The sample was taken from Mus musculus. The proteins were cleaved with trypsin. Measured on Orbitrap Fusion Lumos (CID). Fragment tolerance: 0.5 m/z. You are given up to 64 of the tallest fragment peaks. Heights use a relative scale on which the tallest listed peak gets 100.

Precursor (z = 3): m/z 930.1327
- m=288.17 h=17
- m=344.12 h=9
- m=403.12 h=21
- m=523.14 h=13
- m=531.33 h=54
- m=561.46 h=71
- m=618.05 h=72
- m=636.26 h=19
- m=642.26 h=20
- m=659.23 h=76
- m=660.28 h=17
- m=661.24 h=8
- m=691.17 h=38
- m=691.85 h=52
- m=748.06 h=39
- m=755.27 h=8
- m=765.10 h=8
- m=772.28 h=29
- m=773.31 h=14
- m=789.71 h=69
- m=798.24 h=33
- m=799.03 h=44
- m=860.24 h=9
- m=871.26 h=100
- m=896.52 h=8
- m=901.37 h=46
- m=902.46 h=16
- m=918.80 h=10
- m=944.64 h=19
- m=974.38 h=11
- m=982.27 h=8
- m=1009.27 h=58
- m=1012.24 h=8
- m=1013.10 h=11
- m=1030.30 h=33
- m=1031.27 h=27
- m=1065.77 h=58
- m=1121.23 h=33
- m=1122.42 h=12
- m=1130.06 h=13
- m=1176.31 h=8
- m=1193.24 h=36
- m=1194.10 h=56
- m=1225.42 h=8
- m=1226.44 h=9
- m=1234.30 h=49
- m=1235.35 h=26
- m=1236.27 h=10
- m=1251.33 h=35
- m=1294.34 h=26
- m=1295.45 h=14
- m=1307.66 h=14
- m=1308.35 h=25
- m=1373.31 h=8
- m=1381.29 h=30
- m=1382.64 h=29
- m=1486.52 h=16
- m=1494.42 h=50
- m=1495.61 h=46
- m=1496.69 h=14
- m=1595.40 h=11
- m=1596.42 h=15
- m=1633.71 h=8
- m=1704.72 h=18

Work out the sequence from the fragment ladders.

Taking the precursor at m/z 930.1327 with its charge of 3+, we get a neutral mass of 2787.376 Da.

y ions: C-terminus first, starting mass water plus a proton (19.018):
y2 288.17: +269.15 = a gap that could be L/I + R
y3 403.12: +114.95 = D
y4 531.33: +128.21 = Q
y5 659.23: +127.90 = Q
y6 772.28: +113.05 = L/I
y7 901.37: +129.09 = E
y8 1030.30: +128.93 = E
y9 1193.24: +162.94 = Y
y10 1294.34: +101.10 = T
From the last y ion up to MH+: 1494.04 = residues not identified by this step

Starting from a proton (1.007), the b series reads from the N-terminus:
b 860.24: +859.23 = residues not identified by this step
b 974.38: +114.14 = N
b 1121.23: +146.85 = F
b 1234.30: +113.07 = L/I
b 1381.29: +146.99 = F
b 1494.42: +113.13 = L/I
b 1595.40: +100.98 = T

These singly charged ions give only part of the sequence: {859.23}NFLFLTYEELQQD{269.15}. Each L may be isoleucine.

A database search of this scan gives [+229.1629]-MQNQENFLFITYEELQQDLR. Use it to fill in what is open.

Gap 859.23 -> [+229.1629]-MQNQE (859.406)
Gap 269.15 -> LR (269.185)
The peptide's calculated mass is 2787.374 Da.

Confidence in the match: 0.99
Annotated peaks:
m/z 288.17: y2
m/z 403.12: y3
m/z 531.33: y4
m/z 659.23: y5
m/z 772.28: y6
m/z 901.37: y7
m/z 1030.30: y8
m/z 1193.24: y9
m/z 1294.34: y10
m/z 860.24: b5
m/z 974.38: b6
m/z 1121.23: b7
m/z 1234.30: b8
m/z 1381.29: b9
m/z 1494.42: b10
m/z 748.06: b10^2
m/z 1595.40: b11
m/z 798.24: b11^2
m/z 944.64: b13^2
m/z 1009.27: b14^2
m/z 1065.77: b15^2
m/z 1251.33: b18^2
m/z 1307.66: b19^2
m/z 755.27: y6-NH3
m/z 1012.24: y8-H2O
m/z 1176.31: y9-NH3
m/z 660.28: y5 iso1
m/z 773.31: y6 iso1
m/z 902.46: y7 iso1
m/z 1031.27: y8 iso1
m/z 1122.42: b7 iso1
m/z 1235.35: b8 iso1
m/z 1295.45: y10 iso1
m/z 1495.61: b10 iso1